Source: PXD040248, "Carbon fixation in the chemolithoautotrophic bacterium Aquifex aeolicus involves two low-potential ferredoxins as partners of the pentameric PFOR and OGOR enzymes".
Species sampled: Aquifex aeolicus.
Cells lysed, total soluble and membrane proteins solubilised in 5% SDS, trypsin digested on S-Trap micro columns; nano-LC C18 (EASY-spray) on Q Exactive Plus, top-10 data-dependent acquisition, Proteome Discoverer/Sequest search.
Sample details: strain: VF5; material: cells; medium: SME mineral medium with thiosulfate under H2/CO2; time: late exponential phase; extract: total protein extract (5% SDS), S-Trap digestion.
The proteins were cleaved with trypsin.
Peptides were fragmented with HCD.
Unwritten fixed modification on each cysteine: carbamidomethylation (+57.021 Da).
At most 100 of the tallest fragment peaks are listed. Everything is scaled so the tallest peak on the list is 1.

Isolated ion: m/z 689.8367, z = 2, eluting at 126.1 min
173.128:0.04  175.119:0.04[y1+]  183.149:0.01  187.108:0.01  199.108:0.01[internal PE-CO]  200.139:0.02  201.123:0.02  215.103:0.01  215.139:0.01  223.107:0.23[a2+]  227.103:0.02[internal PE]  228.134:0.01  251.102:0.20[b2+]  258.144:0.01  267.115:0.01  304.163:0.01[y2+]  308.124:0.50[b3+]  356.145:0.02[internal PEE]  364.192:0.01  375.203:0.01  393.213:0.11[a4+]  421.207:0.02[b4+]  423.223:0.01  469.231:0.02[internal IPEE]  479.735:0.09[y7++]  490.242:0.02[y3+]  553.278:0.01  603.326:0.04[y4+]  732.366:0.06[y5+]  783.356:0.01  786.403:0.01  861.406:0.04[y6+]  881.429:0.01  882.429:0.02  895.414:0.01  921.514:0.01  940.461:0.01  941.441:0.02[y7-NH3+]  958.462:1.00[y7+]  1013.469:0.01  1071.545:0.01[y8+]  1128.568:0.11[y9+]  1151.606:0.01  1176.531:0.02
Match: SYGIPEELWER
Estimated confidence: 0.99
PTMs: none
Precursor mass error: +1.7 ppm
Backbone bonds with an ion: 9 of 10
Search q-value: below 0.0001
Protein match: Probable inorganic carbon transporter subunit DabA (dabA, O67026)
Protein positions: 239-249
Species: Aquifex aeolicus
Measured neutral mass: 1377.659 Da
Stretches of unproven order: S1-Y2